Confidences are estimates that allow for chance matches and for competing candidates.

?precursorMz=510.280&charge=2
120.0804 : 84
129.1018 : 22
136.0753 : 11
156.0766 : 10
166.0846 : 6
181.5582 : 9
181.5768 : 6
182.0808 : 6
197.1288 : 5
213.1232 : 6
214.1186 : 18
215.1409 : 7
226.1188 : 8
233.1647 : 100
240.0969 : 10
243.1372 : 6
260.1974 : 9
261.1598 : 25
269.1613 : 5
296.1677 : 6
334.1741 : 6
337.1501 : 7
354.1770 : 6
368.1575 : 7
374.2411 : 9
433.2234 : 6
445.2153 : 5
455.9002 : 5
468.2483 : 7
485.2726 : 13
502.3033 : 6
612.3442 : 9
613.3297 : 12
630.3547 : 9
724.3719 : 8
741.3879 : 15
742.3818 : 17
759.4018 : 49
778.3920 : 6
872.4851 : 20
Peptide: FLEQQNKL (confident)
Modifications: none | Calculated monoisotopic mass: 1018.5447 Da | Cleavages seen: 6 of 7 | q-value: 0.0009 | Cleavage: one end was not made by the enzyme
Fragment annotation: {"a2": 233.1647, "immonium F": 120.0804, "y6": 759.4018, "b2": 261.1598, "y7": 872.4851, "y6-NH3": 742.3818, "y6-H2O": 741.3879, "y4-NH3": 485.2726, "y5-NH3": 613.3297, "y2": 260.1974, "y3": 374.2411, "y5": 630.3547, "y4": 502.3033, "y4-NH3^2+": 243.1372}

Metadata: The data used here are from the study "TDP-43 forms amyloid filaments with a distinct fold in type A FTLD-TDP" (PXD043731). Organism(s): Homo sapiens. Proteins were cut into peptides with chymotrypsin. Fragmentation: HCD; instrument: Orbitrap Eclipse.